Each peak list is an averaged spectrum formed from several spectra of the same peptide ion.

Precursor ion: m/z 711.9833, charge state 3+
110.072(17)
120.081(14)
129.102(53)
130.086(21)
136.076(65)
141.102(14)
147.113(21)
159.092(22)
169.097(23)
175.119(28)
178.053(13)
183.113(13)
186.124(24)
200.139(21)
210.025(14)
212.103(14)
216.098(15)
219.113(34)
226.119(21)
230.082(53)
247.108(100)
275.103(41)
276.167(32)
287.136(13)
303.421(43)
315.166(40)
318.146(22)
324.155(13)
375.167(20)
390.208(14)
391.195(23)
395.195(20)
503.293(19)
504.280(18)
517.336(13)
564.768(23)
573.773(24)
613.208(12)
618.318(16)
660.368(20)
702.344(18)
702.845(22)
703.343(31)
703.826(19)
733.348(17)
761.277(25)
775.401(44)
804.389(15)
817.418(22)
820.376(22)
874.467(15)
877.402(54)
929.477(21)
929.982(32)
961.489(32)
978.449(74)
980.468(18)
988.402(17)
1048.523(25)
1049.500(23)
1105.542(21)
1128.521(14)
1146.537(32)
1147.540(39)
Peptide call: QVDDGDMINPATGSDDLGGTR (confidence 0.99)
Modified residues: none; Molecular formula: C84H136N26O37S; Bonds covered: 11 of 20; Order not shown by the fragments: Q1-M7, I8-N9, P10-A11
Fragment assignments:
y1 175.119
a2 200.139
GGT internal 216.098
y2 276.167
a3 315.166
y4 390.208
y5 503.293
y12-18^2 564.768
y12^2 573.773
b6-17 613.208
y6 618.318
y7 733.348
b7 761.277
y8 820.376
y9 877.402
y10 978.449
b9 988.402
y12-18 1128.521
y12 1146.537
y12 M+1 1147.540

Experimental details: Biological source: Escherichia coli. Fragmented using HCD.